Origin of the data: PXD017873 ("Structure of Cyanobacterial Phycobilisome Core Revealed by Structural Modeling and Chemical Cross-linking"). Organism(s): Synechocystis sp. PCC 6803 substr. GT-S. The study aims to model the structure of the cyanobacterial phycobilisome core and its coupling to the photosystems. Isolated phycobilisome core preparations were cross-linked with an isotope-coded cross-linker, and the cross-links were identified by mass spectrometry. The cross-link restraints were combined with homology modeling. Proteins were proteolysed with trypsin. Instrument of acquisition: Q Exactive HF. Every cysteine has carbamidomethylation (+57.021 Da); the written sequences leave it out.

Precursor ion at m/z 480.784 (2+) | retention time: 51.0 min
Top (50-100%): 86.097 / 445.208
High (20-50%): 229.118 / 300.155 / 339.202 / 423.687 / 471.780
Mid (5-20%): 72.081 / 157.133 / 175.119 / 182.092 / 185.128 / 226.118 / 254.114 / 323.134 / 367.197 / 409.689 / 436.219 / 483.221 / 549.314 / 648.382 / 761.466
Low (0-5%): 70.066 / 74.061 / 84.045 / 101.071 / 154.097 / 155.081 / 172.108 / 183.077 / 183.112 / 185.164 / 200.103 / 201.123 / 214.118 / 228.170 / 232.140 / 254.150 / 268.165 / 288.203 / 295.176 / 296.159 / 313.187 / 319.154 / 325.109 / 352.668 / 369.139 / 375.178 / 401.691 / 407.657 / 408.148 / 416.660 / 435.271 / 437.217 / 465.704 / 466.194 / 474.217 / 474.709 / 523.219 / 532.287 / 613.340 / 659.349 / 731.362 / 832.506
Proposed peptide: QAIVNFIR (0.99)
Modified residues: none
Formula: C44H73N13O11
Backbone bonds with an ion: 7 of 7
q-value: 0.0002
Source protein: Uncharacterized protein sll1526 (sll1526, P74360)
Organism: Synechocystis sp.
Measured neutral mass: 959.553 Da
Order not shown by the fragments: none
Assigned peaks:
72.081,imm(V)
84.045,imm(Q-NH3)
86.097,imm(L/I)
101.071,a1
157.133,internal AI-CO
172.108,a2
175.119,y1
182.092,b2-H2O
183.077,b2-NH3
185.128,internal AI
200.103,b2
214.118,internal VN
288.203,y2
295.176,b3-H2O
296.159,b3-NH3
313.187,b3
435.271,y3
471.780,precursor-H2O++
532.287,y4-NH3
549.314,y4
648.382,y5
761.466,y6
832.506,y7